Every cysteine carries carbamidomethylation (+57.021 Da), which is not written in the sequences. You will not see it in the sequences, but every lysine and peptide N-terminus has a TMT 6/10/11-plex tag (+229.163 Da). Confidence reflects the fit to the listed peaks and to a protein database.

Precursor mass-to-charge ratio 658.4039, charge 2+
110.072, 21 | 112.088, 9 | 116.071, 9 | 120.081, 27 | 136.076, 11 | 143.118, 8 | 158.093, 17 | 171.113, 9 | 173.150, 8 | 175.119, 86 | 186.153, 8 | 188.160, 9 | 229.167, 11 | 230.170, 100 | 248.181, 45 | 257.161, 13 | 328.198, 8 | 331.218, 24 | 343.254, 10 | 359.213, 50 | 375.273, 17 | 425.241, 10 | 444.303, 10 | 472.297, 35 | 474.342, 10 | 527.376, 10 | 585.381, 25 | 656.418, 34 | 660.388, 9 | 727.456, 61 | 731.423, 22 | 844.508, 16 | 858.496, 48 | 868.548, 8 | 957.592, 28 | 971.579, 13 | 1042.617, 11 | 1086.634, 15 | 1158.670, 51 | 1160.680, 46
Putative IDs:
1) ELIAAMLAVR (very high, 99%)
Modified residues: only the fixed ones
Formula: C56[13C]4H107N14[15N]O15S
Error: +2.7 ppm
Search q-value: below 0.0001
Observed mass: 1314.793 Da
Labelled peaks:
175.119: y1 +R
660.388: y6
731.423: y7 +A
844.508: y8 +I
957.592: y9 +L
359.213: b1 +E
472.297: b2 +L
585.381: b3 +I
656.418: b4 +A
727.456: b5 +A
858.496: b6 +M
971.579: b7 +L
1042.617: b8 +A
158.093: y1-NH3
257.161: y2-NH3
328.198: y3-NH3
331.218: a1
444.303: a2
143.118: internal-AV-CO
171.113: internal-AV
112.088: imm R-NH3
230.170: whole tag

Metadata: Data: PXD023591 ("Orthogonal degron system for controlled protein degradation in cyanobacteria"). Source organism: Synechococcus elongatus PCC 7942 = FACHB-805. The study installs and optimizes an orthogonal degron system for inducible, controlled protein degradation in the cyanobacterium Synechococcus elongatus PCC 7942. Proteome-wide effects were assessed by TMT-labelled quantitative proteomics comparing uninduced cultures with cultures induced for 2 h and 4 h, three replicates each, all multiplexed in one run. Recorded for this sample: strain: PCC 7942; method: TMT labelling, nanoLC-MS/MS Q Exactive HF-X, HCD DDA; mixed conditions: uninduced, 2 h induced, 4 h induced degron system (3 replicates each). Digested with trypsin.